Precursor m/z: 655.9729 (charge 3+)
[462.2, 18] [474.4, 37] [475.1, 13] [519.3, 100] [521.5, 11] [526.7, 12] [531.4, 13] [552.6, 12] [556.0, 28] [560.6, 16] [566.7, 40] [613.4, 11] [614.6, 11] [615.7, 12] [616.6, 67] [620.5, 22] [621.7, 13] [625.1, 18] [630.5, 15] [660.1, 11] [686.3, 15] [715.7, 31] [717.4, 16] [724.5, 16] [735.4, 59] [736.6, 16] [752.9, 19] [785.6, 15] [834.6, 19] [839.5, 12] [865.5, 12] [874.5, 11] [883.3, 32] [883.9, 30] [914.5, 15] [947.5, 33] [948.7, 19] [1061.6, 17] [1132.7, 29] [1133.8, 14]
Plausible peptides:
  SLAEGEVVEFAVSEGDDGR [confident, 99%]
Elemental formula: C82H128N22O34; Calculated monoisotopic mass: 1964.8963 Da; Error: +0.3 ppm; Intensity explained: 61%; Backbone bonds with an ion: 10 of 18; Residues the ladder does not order: S1-L2, A3-V7, D16-R19
Fragment annotation:
[462.2, 18](y4) [474.4, 37](n/a) [475.1, 13](n/a) [519.3, 100](y5) [521.5, 11](n/a) [526.7, 12](y10^2+) [531.4, 13](b10^2+) [552.6, 12](n/a) [556.0, 28](n/a) [560.6, 16](n/a) [566.7, 40](b11^2+) [613.4, 11](n/a) [614.6, 11](n/a) [615.7, 12](n/a) [616.6, 67](b12^2+) [620.5, 22](n/a) [621.7, 13](n/a) [625.1, 18](n/a) [630.5, 15](n/a) [660.1, 11](b13^2+) [686.3, 15](b7) [715.7, 31](b14-H2O^2+) [717.4, 16](y7-H2O) [724.5, 16](b14^2+) [735.4, 59](y7) [736.6, 16](n/a) [752.9, 19](b15^2+) [785.6, 15](b8) [834.6, 19](y8) [839.5, 12](n/a) [865.5, 12](n/a) [874.5, 11](n/a) [883.3, 32](y17^2+) [883.9, 30](n/a) [914.5, 15](b9) [947.5, 33](n/a) [948.7, 19](n/a) [1061.6, 17](b10) [1132.7, 29](b11) [1133.8, 14](b11 iso1)

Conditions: Species listed for the study: Triticum aestivum and [Pennisetum] glaucum subsp. monodii. Experimental condition: extract: total protein, SDS-PAGE pre-fractionated, in-gel tryptic digest. Proteolytic enzyme: trypsin. Peptides were fragmented with CID and the spectra were recorded on LTQ Orbitrap Elite. Fragments were measured at unit resolution, so match them within 0.5 m/z.